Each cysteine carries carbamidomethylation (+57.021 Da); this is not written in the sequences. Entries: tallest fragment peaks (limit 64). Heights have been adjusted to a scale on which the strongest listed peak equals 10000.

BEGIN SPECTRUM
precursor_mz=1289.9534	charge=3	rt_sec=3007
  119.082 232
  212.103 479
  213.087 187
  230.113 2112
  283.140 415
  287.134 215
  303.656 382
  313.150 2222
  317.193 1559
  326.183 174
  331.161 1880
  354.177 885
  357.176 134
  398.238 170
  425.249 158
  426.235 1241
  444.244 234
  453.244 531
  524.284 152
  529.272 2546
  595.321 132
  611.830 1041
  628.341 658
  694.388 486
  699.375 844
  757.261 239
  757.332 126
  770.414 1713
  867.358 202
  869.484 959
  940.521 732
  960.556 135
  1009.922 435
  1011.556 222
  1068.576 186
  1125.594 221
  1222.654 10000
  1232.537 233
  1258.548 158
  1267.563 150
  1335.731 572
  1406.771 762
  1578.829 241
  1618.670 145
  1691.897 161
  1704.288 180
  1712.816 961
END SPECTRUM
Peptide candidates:
* TQTLPSENSEESRVESTADDLGDALPGGAAVAAVPDAAR - 0.90
Calculated monoisotopic mass: 3866.8406 Da; Mass error: -0.6 ppm; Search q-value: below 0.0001; Protein match: Ribosomal oxygenase 1 (RIOX1, Q9H6W3); Location: 55-93; Precursor neutral mass: 3866.838 Da
Matched peaks: 1222.654: y14, 529.272: y5, 313.150: b3-18, 230.113: b2, 331.161: b3, 770.414: y8, 317.193: y3, 426.235: b4-18, 611.830: y14^2+, 1712.816: y35^2+, 869.484: y9, 354.177: int. PGGAA, 699.375: y7, 1406.771: y16, 940.521: y10, 1335.731: y15, 453.244: int. PGGAAV, 212.103: b2-18, 283.140: int. PGGA, 1578.829: y18, 444.244: b4, 1011.556: y11, 1125.594: y13, 213.087: b2-17, 1068.576: y12, 1704.288: y35-17^2+, 1691.897: y19, 1258.548: b24-17^2+, 357.176: int. LGDA

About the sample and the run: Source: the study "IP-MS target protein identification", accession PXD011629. Protein digestion was performed with trypsin. Precursor fragmentation: HCD.